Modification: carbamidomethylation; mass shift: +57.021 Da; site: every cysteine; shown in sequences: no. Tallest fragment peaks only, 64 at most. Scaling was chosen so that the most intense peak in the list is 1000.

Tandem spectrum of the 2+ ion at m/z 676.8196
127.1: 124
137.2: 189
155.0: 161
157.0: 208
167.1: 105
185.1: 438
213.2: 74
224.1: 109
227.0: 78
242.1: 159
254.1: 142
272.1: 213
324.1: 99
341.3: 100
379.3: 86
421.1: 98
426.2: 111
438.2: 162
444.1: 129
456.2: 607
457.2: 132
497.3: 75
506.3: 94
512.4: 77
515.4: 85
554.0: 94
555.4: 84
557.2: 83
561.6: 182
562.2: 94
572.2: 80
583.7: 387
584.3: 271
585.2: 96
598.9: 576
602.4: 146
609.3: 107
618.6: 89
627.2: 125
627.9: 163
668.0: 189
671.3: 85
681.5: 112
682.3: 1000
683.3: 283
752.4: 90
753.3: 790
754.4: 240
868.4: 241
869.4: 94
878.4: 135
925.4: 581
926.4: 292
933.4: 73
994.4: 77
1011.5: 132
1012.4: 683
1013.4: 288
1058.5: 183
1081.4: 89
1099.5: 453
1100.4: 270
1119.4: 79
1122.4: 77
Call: VGPSSGDAPEPSSR(+10)
Estimated probability: 99%
Other candidates: n/a
Modified residues: a heavy SILAC label on R14
Elemental formula: C48[13C]6H87N13[15N]4O23
Backbone bonds with an ion: 12 of 13
From protein: Leucine zipper protein 1 (LUZP1, Q86V48)
Location: 978-991
Taxon: Homo sapiens
Neutral mass: 1351.625 Da
Order not shown by the fragments: P11-S12
Marked peaks:
m/z 157.0: b2
m/z 167.1: y1-H2O
m/z 185.1: y1
m/z 254.1: b3
m/z 272.1: y2
m/z 438.2: y4-H2O
m/z 456.2: y4
m/z 572.2: a7
m/z 585.2: y5
m/z 598.9: y12 2+
m/z 627.2: y13 2+
m/z 668.0: p-H2O 2+
m/z 671.3: b8
m/z 682.3: y6
m/z 683.3: y6 13C
m/z 753.3: y7
m/z 754.4: y7 13C
m/z 868.4: y8
m/z 869.4: y8 13C
m/z 925.4: y9
m/z 926.4: y9 13C
m/z 1012.4: y10
m/z 1013.4: y10 13C
m/z 1081.4: b12
m/z 1099.5: y11
m/z 1100.4: y11 13C

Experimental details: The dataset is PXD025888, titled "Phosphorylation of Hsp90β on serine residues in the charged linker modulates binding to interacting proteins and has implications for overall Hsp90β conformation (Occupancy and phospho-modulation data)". Organism of origin: Homo sapiens. Spectra from Orbitrap Fusion. MS2 resolution: low (0.5 m/z tolerance).